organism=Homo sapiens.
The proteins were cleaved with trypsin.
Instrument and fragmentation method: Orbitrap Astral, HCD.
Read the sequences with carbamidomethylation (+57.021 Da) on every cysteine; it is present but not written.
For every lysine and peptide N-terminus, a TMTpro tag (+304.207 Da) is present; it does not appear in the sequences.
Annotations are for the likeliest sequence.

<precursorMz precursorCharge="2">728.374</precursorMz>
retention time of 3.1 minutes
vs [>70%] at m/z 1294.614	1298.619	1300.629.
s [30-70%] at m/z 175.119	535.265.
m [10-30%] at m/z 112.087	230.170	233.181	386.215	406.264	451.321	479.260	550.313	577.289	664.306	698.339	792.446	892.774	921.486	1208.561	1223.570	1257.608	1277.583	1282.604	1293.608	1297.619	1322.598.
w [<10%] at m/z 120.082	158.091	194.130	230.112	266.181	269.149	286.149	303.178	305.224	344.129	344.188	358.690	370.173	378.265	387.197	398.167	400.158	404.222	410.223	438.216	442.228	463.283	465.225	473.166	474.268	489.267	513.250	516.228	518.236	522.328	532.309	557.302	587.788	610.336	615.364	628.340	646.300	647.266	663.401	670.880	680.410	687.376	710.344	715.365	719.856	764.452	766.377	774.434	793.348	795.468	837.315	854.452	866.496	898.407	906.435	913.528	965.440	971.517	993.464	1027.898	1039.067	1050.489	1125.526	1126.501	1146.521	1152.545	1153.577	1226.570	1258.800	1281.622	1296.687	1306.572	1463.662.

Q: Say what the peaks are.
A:
* 112.087 = Imm-R-NH3
* 158.091 = y_1-NH3
* 175.119 = y_1
* 286.149 = y_2-NH3
* 303.178 = y_2
* 378.265 = a_1
* 386.215 = y_3-H2O
* 387.197 = y_3-NH3
* 404.222 = y_3
* 406.264 = b_1
* 463.283 = b_2
* 518.236 = y_4-NH3
* 522.328 = a_3
* 532.309 = b_3-H2O
* 535.265 = y_4
* 550.313 = b_3
* 646.300 = y_5-H2O
* 663.401 = b_4
* 664.306 = y_5
* 719.856 = parent-NH3++
* 764.452 = a_5
* 774.434 = b_5-H2O
* 792.446 = b_5
* 793.348 = y_6
* 906.435 = y_7
* 921.486 = b_6
* 993.464 = y_8
* 1050.489 = y_9
* 1153.577 = b_8
* 1281.622 = b_9

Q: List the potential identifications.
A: TGSLEEMTQR, probability 0.99

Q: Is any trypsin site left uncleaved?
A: Zero.

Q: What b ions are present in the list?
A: b1, b2, b3, b4, b5, b6, b8 and b9.

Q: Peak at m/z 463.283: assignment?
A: What appears at m/z 463.283 is b_2, namely the first 2 residues (TG), charge 1+.

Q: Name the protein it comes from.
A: Microtubule-actin cross-linking factor 1, isoforms 1/2/3/4/5 (MACF1, Q9UPN3), residues 5007 to 5016.